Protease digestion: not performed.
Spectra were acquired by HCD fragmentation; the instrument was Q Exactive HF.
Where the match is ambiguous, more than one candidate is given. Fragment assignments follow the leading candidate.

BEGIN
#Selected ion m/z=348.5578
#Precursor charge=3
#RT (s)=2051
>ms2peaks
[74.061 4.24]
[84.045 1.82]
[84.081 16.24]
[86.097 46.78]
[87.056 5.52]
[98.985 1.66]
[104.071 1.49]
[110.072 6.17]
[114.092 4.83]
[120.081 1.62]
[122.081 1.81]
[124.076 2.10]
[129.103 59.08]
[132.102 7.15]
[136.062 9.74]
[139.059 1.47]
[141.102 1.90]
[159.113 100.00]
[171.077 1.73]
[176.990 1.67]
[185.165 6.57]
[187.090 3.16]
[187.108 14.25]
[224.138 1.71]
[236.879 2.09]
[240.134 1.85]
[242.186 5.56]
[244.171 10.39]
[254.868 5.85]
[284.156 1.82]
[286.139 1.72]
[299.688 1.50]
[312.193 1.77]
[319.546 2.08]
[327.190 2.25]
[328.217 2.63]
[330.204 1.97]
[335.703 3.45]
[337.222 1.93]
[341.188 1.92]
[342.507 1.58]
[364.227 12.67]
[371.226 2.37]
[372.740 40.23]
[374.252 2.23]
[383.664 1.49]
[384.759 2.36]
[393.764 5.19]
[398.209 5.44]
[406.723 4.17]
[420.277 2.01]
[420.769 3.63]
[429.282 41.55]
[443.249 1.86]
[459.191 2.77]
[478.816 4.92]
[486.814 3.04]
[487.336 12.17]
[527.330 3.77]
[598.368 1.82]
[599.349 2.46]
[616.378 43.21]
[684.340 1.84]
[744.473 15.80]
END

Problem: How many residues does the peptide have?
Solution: 9 residues.

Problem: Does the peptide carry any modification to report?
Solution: No, nothing to report.

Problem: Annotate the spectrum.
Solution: 374.25 (y3+ +RKA); 487.34 (y4+ +L); 244.17 (y4++); 616.38 (y5+ +E); 744.47 (y6+ +K); 372.74 (y6++); 429.28 (y7++ +I); 478.82 (y8++ +V); 319.55 (y8+++); 187.11 (b2+ +SV); 598.37 (y5-H2O+); 599.35 (y5-NH3+); 299.69 (y5-H2O++); 364.23 (y6-NH3++); 420.28 (y7-H2O++); 420.77 (y7-NH3++); 159.11 (a2+); 242.19 (IK internal); 527.33 (KELR internal); 84.05 (imm E-H2O); 84.08 (imm K-NH3); 86.10 (imm L/I)

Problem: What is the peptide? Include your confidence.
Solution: SVIKELRKA
Assignment confidence: 99%
Close rivals: -